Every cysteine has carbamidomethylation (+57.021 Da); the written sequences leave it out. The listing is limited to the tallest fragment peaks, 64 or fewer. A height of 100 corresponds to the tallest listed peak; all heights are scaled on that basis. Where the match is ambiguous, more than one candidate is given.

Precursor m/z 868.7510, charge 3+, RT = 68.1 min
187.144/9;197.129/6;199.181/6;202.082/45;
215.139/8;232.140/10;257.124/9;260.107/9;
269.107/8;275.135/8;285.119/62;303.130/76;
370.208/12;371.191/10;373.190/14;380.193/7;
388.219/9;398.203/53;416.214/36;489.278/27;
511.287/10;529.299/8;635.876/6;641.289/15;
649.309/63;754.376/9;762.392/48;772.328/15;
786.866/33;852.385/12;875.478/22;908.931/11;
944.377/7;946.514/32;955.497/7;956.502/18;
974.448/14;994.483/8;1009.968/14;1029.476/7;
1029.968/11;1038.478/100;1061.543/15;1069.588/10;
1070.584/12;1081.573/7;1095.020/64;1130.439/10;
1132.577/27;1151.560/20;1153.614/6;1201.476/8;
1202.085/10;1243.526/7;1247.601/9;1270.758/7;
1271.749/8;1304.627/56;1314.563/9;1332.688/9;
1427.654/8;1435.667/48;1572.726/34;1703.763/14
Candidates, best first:
- SNTLIGAMLMHMGDADALLCGTVGR (confidence 0.99)
Modifications: only the fixed ones
Formula: C107H182N32O35S4
Monoisotopic mass: 2603.2328 Da
Mass error: -0.6 ppm
Share of listed intensity explained: 83%
Protein: Malic enzyme (NADP) (maeB, Q0KCX7)
Location: 550-574
Taxon: Cupriavidus necator
Order taken from the database: S1-N2, G21-V23, G24-R25
Identified fragments:
  187.14 internal TL-CO
  197.13 internal TL-H2O
  202.08 b2
  215.14 internal TL
  232.14 y2
  260.11 internal GAM
  269.11 internal MH
  275.14 a3
  285.12 b3-H2O
  303.13 b3
  371.19 internal ADAL
  373.19 y7-NH3^2
  388.22 a4
  398.20 b4-H2O
  416.21 b4
  489.28 y5
  511.29 b5-H2O
  529.30 b5
  649.31 y6
  762.39 y7
  786.87 y15^2
  852.39 y16^2
  875.48 y8
  908.93 y17^2
  946.51 y9
  974.45 y18^2
  1009.97 y19^2
  1029.48 y20-H2O^2
  1029.97 y20-NH3^2
  1038.48 y20^2
  1061.54 y10
  1095.02 y21^2
  1132.58 y11
  1151.56 y22^2
  1202.09 y23^2
  1247.60 y12
  1304.63 y13
  1435.67 y14
  1572.73 y15
  1703.76 y16

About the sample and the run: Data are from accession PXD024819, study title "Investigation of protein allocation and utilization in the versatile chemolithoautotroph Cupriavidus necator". The sample originates from Cupriavidus necator H16. Conditions of this sample: strain: H16 (DSM 428); genome: GCA_000009285.2; material: whole cells; setting: chemostat steady state; medium: minimal medium, ammonium limitation (fructose carbon source); dilution rate: 0.25 per hour. The protein sample was treated with trypsin for digestion. How were the spectra acquired? On Q Exactive HF, using HCD.